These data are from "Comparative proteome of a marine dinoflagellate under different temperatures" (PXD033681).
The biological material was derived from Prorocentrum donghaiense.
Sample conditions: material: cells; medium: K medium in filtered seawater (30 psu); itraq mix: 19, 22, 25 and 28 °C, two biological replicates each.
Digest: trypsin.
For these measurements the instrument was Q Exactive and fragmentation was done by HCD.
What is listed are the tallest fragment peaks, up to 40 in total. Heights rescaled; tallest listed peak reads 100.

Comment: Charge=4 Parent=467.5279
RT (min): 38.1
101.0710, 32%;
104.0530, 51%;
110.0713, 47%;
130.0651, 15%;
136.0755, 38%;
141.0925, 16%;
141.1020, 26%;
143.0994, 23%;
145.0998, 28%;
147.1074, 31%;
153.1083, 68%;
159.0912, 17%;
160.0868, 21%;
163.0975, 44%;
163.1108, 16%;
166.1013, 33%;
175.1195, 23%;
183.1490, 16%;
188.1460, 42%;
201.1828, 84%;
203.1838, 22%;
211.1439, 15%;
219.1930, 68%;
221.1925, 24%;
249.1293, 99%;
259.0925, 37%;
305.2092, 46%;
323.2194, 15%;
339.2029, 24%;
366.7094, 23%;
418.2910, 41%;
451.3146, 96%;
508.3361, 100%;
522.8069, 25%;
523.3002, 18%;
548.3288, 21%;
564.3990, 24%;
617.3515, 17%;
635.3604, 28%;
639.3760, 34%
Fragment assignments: 101.0710 immonium Q, 104.0530 immonium M, 305.2092 whole tag, 339.2029 internal PLQ, 366.7094 b4^2+, 451.3146 y1, 508.3361 y2, 548.3288 b2, 617.3515 b3-H2O, 635.3604 b3, 639.3760 y3
Candidates: {"K[iTRAQ8plex]DSPLQAALMGK[iTRAQ8plex]": "85%", "[iTRAQ8plex]-KDSPLQAALMGK[iTRAQ8plex]": "10%"}
Modified residues: an iTRAQ 8-plex tag on K1 and an iTRAQ 8-plex tag on K12
Elemental formula: C68[13C]14H143N21[15N]2O23S
Monoisotopic mass: 1866.0858 Da
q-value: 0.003
Order taken from the database: K1-D2, L5-L9